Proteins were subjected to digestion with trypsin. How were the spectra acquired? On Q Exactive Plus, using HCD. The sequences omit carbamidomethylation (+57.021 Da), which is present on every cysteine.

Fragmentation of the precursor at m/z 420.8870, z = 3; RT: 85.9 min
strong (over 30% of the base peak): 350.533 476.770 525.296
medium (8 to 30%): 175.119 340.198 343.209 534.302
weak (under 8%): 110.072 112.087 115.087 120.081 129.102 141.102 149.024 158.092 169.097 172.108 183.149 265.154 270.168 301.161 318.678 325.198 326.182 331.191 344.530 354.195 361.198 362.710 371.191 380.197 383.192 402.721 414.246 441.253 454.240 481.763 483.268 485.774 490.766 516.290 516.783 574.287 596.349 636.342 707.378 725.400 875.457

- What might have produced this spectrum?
  - LPARELS(+79.97)APAR 0.99

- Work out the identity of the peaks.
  {"Imm-R-NH3": 112.087, "int. PA-CO": 141.102, "y(1)-NH3": 158.092, "int. PA": 169.097, "y(3)(2+)": 172.108, "y(1)": 175.119, "a(2)": 183.149, "y(3)-H2O": 325.198, "y(3)-NH3": 326.182, "y(3)": 343.209, "y(10)(3+)": 383.192, "y(4)": 414.246, "y(8)-H3PO4(2+)": 441.253, "int. PARE": 454.240, "y(9)-H3PO4(2+)": 476.770, "y(5)-H3PO4": 483.268, "y(10)-H3PO4(2+)": 525.296, "y(10)(2+)": 574.287, "y(6)-H3PO4": 596.349, "y(7)-H3PO4": 725.400}